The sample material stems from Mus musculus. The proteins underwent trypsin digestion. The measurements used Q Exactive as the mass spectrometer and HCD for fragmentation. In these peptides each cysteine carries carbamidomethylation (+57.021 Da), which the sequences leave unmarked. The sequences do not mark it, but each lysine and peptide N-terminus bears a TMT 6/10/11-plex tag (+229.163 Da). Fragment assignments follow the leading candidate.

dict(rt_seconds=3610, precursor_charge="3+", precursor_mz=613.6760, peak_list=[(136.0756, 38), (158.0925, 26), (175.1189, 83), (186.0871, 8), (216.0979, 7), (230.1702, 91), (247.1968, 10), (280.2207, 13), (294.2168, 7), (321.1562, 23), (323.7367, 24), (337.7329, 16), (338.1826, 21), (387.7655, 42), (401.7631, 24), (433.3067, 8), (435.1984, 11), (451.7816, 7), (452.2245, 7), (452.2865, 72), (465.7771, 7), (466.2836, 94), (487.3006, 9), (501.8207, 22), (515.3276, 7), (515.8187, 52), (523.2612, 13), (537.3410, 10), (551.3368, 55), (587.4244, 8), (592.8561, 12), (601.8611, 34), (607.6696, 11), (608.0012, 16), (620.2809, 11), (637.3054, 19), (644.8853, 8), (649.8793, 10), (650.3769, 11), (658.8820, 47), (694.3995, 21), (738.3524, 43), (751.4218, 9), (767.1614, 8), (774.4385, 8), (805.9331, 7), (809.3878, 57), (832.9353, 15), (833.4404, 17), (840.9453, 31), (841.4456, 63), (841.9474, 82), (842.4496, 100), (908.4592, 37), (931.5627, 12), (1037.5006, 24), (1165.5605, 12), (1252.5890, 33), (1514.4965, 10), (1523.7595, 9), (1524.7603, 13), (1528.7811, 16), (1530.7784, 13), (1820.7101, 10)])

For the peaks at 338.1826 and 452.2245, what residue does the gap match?
The residue mass of asparagine (N) is 114.0429, which matches the gap of 114.0419.

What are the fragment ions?
m/z 175.12: y1 +R
m/z 338.18: y2 +Y
m/z 452.22: y3 +N
m/z 523.26: y4 +A
m/z 637.31: y5 +N
m/z 738.35: y6 +T
m/z 809.39: y7 +A
m/z 908.46: y8 +V
m/z 1037.50: y9 +E
m/z 1165.56: y10 +Q
m/z 1252.59: y11 +S
m/z 587.42: b1 +K
m/z 294.22: b1 2+
m/z 337.73: b2 2+ +S
m/z 401.76: b3 2+ +Q
m/z 931.56: b4 +E
m/z 466.28: b4 2+
m/z 515.82: b5 2+ +V
m/z 551.34: b6 2+ +A
m/z 601.86: b7 2+ +T
m/z 658.88: b8 2+ +N
m/z 694.40: b9 2+ +A
m/z 751.42: b10 2+ +N
m/z 158.09: y1-NH3
m/z 321.16: y2-NH3
m/z 435.20: y3-NH3
m/z 620.28: y5-NH3
m/z 592.86: b7-H2O 2+
m/z 649.88: b8-H2O 2+
m/z 607.67: p-H2O 3+
m/z 608.00: p-NH3 3+
m/z 186.09: int NA
m/z 216.10: int SQ
m/z 136.08: Y immonium
m/z 230.17: whole tag
m/z 650.38: b8-H2O 2+ isotope

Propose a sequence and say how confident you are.
KSQEVATNANYR [99%]